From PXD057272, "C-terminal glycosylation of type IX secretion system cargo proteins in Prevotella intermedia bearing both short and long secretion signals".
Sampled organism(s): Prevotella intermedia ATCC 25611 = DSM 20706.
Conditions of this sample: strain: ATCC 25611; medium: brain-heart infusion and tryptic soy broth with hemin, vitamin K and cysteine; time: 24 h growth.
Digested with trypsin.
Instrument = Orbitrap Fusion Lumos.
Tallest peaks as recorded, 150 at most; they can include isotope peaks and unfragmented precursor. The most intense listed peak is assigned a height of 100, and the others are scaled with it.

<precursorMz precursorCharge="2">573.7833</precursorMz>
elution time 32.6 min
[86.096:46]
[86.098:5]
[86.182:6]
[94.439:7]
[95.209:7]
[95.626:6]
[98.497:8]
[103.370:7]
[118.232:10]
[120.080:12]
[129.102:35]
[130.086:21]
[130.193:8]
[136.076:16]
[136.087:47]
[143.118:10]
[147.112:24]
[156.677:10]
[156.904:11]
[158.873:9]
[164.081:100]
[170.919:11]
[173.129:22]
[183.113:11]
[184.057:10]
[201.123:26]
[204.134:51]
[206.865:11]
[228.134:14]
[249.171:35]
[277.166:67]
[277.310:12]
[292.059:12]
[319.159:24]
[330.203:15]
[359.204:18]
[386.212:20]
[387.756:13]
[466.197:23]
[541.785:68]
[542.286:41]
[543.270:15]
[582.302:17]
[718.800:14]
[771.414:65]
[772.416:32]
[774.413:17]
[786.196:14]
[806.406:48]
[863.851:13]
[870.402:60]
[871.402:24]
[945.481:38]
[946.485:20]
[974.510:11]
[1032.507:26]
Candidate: (+26)-HISAFVM(ox)DGK
Match probability: 0.75
Measured neutral mass: 1145.552 Da
Labelled peaks:
b(1): 164.081
precursor-CH4SO^2+: 541.785
b(2): 277.166
y(8): 870.402
y(2): 204.134
y(8)-CH4SO: 806.406
a(1): 136.087
Imm-L/I: 86.096
precursor-CH4SO^2+ isotope: 542.286
y(1)-H2O: 129.102
a(2): 249.171
IS internal: 201.123
y(3): 319.159
y(1): 147.112
y(8) isotope: 871.402
y(4): 466.197
IS-CO internal: 173.129
y(1)-NH3: 130.086
b(5): 582.302
Imm-F: 120.080
IS-H2O internal: 183.113